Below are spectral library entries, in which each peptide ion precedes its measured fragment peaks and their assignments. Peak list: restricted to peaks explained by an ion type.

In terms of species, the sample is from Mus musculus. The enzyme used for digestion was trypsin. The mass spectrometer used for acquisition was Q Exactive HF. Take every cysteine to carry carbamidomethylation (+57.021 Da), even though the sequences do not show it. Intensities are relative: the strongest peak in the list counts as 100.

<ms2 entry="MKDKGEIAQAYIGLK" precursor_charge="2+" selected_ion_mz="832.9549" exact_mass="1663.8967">
<productMz>1405.753 1348.686 1235.599 1162.644 1105.623 976.584 863.495 823.949 802.410 792.463 767.433 703.388 664.404 645.874 593.365 503.263 430.301 375.168 372.223 317.218 260.143 244.129 147.113 136.076 129.102 101.071</productMz>
<intensity>33.28 8.76 18.92 59.08 9.78 19.38 47.36 8.45 18.47 17.82 20.59 28.71 15.72 25.81 20.70 21.22 19.51 28.25 16.33 48.56 8.60 15.34 29.79 15.58 100.00 17.22</intensity>
<label>"y13" "b12" "b11" "y11" "y10" "y9" "y8" "parent-H2O++" "b7" "y7" "y14++" "y13++" "y6" "y12++" "y5" "b4" "y4" "b3" "int. KDK" "y3" "b2" "int. KD" "y1" "Y immonium" "y1-H2O" "Q immonium"</label>
</ms2>
Conf.: 0.99

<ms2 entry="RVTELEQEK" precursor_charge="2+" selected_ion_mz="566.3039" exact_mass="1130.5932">
<productMz>985.494 957.502 856.452 828.458 728.393 700.400 599.350 571.352 557.791 557.303 486.267 404.213 387.186 386.203 364.701 276.155 258.144 258.109 240.098 147.113 130.086 129.102 102.055 101.071</productMz>
<intensity>42.60 28.66 59.33 15.53 100.00 19.26 46.58 8.51 36.38 12.05 38.75 10.58 26.95 19.63 10.97 26.25 39.92 11.74 13.39 68.80 44.68 87.60 37.26 22.69</intensity>
<label>"b8" "a8" "b7" "a7" "b6" "a6" "b5" "a5" "parent-NH3++" "parent-H2O++" "b4" "y3" "y3-NH3" "y3-H2O" "b6++" "y2" "y2-H2O" "int. EQ" "int. EQ-H2O" "y1" "y1-NH3" "y1-H2O" "E immonium" "Q immonium"</label>
</ms2>
Conf.: 0.99

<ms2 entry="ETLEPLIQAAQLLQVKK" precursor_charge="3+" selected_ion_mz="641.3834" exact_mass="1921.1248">
<productMz>1126.688 1109.664 998.626 927.588 780.971 725.459 620.895 620.389 615.416 523.325 502.332 452.287 326.171 324.229 275.211 243.134 242.150 231.098 215.138 213.087 211.144 203.103 183.149 147.113 129.102 102.055 101.071</productMz>
<intensity>27.73 8.21 21.95 28.56 11.02 100.00 10.81 8.36 9.33 6.99 11.82 11.51 29.20 6.84 13.92 29.42 12.66 20.37 9.91 38.33 76.46 22.89 48.73 16.33 25.46 21.20 8.15</intensity>
<label>"y10" "y10-NH3" "y9" "y8" "y14-H2O++" "y13++" "y11++ M+1" "y11++" "y5" "int. PLIQA" "y4" "int. PLIQ" "b3-H2O" "int. PLI" "y2" "int. LE" "int. IQ" "b2" "int. TL" "b2-H2O" "int. PL" "a2" "int. PL-CO" "y1" "y1-H2O" "a1" "Q immonium"</label>
</ms2>
Conf.: 0.99